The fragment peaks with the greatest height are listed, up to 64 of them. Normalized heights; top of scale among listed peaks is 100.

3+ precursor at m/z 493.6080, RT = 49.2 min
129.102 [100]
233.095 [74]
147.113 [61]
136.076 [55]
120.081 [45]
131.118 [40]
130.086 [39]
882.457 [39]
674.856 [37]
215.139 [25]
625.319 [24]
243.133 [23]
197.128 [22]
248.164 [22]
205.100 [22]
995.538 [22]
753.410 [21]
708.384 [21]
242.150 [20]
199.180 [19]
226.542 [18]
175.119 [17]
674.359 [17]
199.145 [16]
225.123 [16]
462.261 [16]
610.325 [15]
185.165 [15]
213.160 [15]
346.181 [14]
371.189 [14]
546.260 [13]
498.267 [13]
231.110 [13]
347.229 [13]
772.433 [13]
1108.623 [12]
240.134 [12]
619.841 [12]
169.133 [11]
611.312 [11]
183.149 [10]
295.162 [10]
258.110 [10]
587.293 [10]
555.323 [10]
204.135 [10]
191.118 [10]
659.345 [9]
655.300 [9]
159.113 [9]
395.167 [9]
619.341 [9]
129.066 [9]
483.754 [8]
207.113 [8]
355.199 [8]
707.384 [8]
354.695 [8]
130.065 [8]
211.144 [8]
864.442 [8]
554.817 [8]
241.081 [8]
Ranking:
#1 LQELIEKYDVTK (almost certain, 99%)
Chemical formula: C67H111N15O22
Mass error: -0.4 ppm
Protein: CRISPR system single-strand-specific deoxyribonuclease Cas10/Csm1 (subtype III-A) (Ferpe_1554, H9UDM8)
Location: 727-738
Species: Fervidobacterium pennivorans
Marked peaks: 129.102 [y1-H2O], 130.086 [y1-NH3], 136.076 [immonium Y], 147.113 [y1], 215.139 [internal EL-CO], 225.123 [b2-NH3], 242.150 [b2], 243.133 [internal EL], 248.164 [y2], 258.110 [internal QE], 347.229 [y3], 371.189 [b3], 462.261 [y4], 498.267 [y8²⁺], 554.817 [y9²⁺], 555.323 [y9²⁺ iso1], 610.325 [y10-H2O²⁺], 619.341 [y10²⁺], 619.841 [y10²⁺ iso1], 625.319 [y5], 674.359 [y11-H2O²⁺], 674.856 [y11-NH3²⁺], 708.384 [b6-H2O], 753.410 [y6], 864.442 [y7-H2O], 882.457 [y7], 995.538 [y8], 1108.623 [y9]

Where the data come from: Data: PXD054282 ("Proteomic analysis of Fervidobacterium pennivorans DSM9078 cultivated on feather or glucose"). The sample was obtained from Fervidobacterium pennivorans DSM 9078. Conditions of this sample: strain: DSM 9078; genome: CP003260. The sample was digested using trypsin. The experiment used Orbitrap Exploris 480 as its mass spectrometer.